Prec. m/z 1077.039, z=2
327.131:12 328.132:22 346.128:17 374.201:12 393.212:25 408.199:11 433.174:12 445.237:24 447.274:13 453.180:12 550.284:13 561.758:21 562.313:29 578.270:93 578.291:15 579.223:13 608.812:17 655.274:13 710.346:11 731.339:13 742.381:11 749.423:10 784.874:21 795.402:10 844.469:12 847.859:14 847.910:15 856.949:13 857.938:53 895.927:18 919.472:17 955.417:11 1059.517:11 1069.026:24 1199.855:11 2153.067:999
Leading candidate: C[+39.9949]LAIHPDMVTIATGQVAGTSK
Match confidence: tentative, 40%
Observed mass: 2152.063 Da
Marked peaks:
b5 578.27
y6 562.31
y5-H2O 445.24
b3 328.13
y10 919.47
y17-H2O++ 847.91
y4-H2O 374.20

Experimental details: Washes in PBS with protease inhibitors; SDS lysis, TCEP reduction, chloroacetamide alkylation, S-Trap trypsin digestion; nano-LC on Aurora C18 column, 70-min gradient; timsTOF Pro positive-mode DDA-PASEF. Sample details: extract: PBS wash with protease inhibitors. Cleaved with trypsin. Instrument | timsTOF Pro.